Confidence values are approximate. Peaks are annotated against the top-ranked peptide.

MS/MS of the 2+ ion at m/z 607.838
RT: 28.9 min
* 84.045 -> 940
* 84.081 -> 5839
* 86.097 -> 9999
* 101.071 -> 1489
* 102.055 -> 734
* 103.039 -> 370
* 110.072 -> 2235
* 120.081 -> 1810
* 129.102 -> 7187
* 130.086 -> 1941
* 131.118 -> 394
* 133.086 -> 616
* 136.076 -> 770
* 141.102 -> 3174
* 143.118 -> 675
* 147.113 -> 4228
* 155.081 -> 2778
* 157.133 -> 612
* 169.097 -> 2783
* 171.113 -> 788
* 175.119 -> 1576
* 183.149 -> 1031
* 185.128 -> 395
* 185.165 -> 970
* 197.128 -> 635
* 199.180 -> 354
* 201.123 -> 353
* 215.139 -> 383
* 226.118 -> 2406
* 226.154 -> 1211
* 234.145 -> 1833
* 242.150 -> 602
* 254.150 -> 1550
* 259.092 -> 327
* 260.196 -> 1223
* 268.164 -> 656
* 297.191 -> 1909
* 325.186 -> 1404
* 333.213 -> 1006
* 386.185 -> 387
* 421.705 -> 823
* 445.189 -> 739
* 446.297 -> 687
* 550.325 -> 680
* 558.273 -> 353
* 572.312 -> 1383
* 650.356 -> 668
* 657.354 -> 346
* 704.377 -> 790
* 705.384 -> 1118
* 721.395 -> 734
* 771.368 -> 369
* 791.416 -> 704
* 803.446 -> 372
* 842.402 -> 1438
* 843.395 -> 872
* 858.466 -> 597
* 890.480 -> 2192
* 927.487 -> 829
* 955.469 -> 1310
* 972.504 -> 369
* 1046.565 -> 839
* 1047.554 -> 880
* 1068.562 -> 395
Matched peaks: imm(E-H2O) = 84.05; imm(K-NH3) = 84.08; imm(L/I) = 86.10; imm(E) = 102.06; y1-H2O = 129.10; y1-NH3 = 130.09; a2 = 141.10; y1 = 147.11; b2 = 169.10; b3 = 226.12; y2 = 234.15; int. PGV = 254.15; a4 = 297.19; b4 = 325.19; y3 = 333.21; int. SVEE = 445.19; y4 = 446.30; y11(2+) = 572.31; y6 = 704.38; y7 = 803.45; y8 = 890.48; y10 = 1046.57; b11 = 1068.56
Top candidate: APGVSVEEIVSK
Est. probability: 0.90
Modifications: none
Order not fixed by the main ion series: none

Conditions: Proteolysis: trypsin. The peptides were measured on Q Exactive.